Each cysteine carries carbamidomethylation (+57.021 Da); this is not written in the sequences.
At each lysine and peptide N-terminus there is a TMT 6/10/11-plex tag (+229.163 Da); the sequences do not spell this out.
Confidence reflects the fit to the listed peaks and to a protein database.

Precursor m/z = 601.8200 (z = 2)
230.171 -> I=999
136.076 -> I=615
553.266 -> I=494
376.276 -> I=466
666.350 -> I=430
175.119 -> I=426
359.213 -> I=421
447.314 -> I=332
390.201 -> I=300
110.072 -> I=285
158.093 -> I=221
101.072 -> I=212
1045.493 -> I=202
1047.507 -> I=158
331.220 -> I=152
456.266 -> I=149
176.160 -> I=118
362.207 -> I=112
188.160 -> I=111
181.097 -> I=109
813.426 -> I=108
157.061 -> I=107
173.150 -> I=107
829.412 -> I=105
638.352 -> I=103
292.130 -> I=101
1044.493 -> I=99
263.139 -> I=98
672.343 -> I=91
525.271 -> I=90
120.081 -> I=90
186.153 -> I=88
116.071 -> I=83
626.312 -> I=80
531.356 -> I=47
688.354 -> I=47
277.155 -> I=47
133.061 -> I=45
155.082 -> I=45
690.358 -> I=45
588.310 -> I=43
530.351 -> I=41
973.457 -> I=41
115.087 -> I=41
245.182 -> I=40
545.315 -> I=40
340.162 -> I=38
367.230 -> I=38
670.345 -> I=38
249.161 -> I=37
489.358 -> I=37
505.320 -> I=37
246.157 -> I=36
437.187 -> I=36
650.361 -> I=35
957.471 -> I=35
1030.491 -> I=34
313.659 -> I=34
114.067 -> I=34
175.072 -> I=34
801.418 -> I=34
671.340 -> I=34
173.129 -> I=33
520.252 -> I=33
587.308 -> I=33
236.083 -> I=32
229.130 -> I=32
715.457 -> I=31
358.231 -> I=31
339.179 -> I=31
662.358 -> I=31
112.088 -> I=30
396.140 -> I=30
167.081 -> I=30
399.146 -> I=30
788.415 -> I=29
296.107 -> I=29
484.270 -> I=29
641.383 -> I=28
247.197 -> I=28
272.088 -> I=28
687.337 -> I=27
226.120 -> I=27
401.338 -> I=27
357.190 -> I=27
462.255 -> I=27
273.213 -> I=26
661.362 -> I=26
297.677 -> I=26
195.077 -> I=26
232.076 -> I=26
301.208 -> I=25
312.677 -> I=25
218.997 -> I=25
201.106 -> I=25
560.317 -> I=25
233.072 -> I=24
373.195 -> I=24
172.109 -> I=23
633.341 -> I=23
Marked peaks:
| m/z | ion |
|---|---|
| 101.072 | imm Q |
| 112.088 | imm R-NH3 |
| 136.076 | imm Y |
| 158.093 | y1-NH3 |
| 175.119 | y1 |
| 229.130 | y2-NH3 |
| 230.171 | tag ion |
| 246.157 | y2 |
| 357.190 | y3-NH3 |
| 362.207 | a1 |
| 390.201 | b1 |
| 520.252 | y4-NH3 |
| 525.271 | a2 |
| 553.266 | b2 |
| 633.341 | y5-NH3 |
| 638.352 | a3 |
| 650.361 | y5 |
| 666.350 | b3 |
| 801.418 | a4 |
| 813.426 | y6 |
| 829.412 | b4 |
| 957.471 | b5 |
Top candidate: CYIYQAR
P(correct): 45%
Other possibilities: CYLYQAR - 45%
Precursor neutral mass: 1201.625 Da

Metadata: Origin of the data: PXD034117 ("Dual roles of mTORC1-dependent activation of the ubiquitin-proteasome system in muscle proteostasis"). The sample comes from Mus musculus. Recorded for this sample: material: skeletal muscle. Proteins were digested with trypsin. Run on Q Exactive HF.